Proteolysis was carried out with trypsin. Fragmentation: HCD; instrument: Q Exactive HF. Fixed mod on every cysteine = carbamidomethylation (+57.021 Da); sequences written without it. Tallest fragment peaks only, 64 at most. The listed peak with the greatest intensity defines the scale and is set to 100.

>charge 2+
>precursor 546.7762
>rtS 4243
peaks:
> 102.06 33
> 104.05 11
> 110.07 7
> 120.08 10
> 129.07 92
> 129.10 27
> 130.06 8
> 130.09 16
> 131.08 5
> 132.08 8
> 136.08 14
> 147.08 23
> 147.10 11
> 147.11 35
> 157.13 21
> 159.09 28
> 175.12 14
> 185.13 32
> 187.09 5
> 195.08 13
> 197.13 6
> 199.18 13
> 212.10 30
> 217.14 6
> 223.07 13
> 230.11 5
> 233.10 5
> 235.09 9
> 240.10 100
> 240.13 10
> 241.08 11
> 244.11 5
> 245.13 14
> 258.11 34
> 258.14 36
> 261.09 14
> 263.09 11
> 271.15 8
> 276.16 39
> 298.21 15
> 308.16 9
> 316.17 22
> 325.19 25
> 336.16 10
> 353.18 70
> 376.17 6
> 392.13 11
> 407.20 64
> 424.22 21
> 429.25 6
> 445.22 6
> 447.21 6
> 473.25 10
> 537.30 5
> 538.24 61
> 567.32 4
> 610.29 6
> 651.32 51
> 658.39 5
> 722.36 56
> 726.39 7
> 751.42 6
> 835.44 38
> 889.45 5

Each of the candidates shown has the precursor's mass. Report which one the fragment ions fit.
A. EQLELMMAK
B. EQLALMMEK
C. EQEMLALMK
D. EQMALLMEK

EQLALMMEK, labeled B.

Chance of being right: 99%
Interpreted peaks: 102.06 = a1; 104.05 = imm. M; 129.10 = y1-H2O; 130.09 = y1-NH3; 147.11 = y1; 157.13 = LA-CO internal; 185.13 = LA internal; 217.14 = LM-CO internal; 230.11 = a2; 233.10 = ME-CO internal; 235.09 = MM-CO internal; 240.10 = b2-H2O; 241.08 = b2-NH3; 245.13 = LM internal; 258.11 = b2; 258.14 = y2-H2O; 261.09 = ME internal; 263.09 = MM internal; 276.16 = y2; 298.21 = LAL internal; 316.17 = ALM internal; 353.18 = b3-H2O; 376.17 = LMM internal; 392.13 = MME internal; 407.20 = y3; 424.22 = b4-H2O; 429.25 = LALM internal; 447.21 = ALMM internal; 473.25 = y8-H2O++; 537.30 = b5-H2O; 538.24 = y4; 651.32 = y5; 722.36 = y6; 835.44 = y7